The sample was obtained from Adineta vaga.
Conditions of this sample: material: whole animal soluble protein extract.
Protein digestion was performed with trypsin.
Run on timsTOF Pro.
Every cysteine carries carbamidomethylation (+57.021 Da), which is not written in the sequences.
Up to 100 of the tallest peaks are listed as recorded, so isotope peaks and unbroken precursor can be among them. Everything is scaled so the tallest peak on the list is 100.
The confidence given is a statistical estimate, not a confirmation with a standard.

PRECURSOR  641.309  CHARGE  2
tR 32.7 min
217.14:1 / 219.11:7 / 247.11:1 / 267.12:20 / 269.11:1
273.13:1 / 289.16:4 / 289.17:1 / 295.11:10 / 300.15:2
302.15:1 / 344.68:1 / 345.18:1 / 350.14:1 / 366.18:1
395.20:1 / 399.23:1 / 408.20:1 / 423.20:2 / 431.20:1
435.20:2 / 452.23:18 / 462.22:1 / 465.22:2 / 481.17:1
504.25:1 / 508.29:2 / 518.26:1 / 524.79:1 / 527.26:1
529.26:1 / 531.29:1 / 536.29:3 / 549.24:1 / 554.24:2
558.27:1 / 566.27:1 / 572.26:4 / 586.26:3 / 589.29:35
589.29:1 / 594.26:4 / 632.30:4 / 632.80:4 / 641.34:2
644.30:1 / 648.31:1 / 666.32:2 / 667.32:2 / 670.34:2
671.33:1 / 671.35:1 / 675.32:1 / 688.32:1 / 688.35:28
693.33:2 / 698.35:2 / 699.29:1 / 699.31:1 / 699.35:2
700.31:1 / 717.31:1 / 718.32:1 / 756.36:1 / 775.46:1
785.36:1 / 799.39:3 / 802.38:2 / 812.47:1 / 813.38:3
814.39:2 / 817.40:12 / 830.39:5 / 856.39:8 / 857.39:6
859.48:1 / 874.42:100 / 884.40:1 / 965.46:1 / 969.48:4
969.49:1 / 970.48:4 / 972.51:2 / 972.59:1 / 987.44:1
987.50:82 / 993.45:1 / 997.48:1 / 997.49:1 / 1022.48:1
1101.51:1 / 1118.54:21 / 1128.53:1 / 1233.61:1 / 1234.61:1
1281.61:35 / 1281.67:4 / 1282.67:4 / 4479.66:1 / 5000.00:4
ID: YMIGEVHYGGR
Posterior probability: 99%
Not ruled out: n/a
PTMs: none
Calculated monoisotopic mass: 1280.5972 Da
Backbone bonds with an ion: 8 of 10
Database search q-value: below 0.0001
Order not fixed by the main ion series: G9-R11
Assigned peaks:
289.16  y3
452.23  y4
589.29  y5
688.35  y6
344.68  y6²⁺
817.40  y7
874.42  y8
987.50  y9
1118.54  y10
295.11  b2
408.20  b3
465.22  b4
594.26  b5
693.33  b6
830.39  b7
993.45  b8
435.20  y4-NH3
572.26  y5-NH3
671.33  y6-NH3
799.39  y7-H2O
969.49  y9-H2O
1101.51  y10-NH3
675.32  b6-H2O
267.12  a2
566.27  a5
965.46  a8
632.30  precursor-H2O²⁺
1281.61  precursor
300.15  internal IGE
302.15  internal MIG
366.18  internal EVH
399.23  internal IGEV
423.20  internal GEVH
431.20  internal MIGE
632.80  precursor-H2O²⁺ M+1